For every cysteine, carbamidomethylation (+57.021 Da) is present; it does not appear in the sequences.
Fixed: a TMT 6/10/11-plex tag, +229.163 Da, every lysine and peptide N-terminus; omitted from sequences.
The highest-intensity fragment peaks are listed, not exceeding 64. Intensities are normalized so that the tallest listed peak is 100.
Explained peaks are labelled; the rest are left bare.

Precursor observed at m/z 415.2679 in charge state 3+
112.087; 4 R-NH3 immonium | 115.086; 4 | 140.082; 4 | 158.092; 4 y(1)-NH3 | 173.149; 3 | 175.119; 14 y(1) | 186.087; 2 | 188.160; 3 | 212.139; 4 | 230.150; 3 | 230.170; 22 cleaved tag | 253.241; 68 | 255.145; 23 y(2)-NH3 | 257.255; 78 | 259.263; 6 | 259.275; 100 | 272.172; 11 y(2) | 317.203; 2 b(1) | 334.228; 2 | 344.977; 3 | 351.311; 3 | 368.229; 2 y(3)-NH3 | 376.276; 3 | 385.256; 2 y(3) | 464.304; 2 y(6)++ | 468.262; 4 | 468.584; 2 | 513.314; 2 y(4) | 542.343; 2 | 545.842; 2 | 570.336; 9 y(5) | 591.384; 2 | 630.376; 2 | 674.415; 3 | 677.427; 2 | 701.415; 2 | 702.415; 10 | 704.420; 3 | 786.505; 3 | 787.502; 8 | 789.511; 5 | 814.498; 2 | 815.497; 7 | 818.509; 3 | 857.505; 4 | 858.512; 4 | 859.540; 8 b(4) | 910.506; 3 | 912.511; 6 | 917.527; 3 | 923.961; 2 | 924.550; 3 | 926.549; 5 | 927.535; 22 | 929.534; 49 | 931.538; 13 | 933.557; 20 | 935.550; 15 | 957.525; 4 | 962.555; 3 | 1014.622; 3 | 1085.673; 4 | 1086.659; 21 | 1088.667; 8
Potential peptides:
1) SKGQLPR (fairly confident, 90%)
Modified residues: only the fixed ones
Molecular formula: C49[13C]8H100N14[15N]2O14
Intensity explained: 16%
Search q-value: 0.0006
Source protein: E1 ubiquitin-activating enzyme (MGAL_10B049942, A0A8B6GA17)
Location: 332-338

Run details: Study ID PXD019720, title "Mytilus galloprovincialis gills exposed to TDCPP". Sample source (organism): Mytilus galloprovincialis. Sample details: run type: fraction series; material: gills; mixed conditions: control, solvent control (acetone) and TDCPP 10 µg/L at 7 and 28 days; extract: high pH reversed-phase peptide fraction; fraction: fraction 7. The protease here was trypsin. Instrument used: LTQ Orbitrap Elite.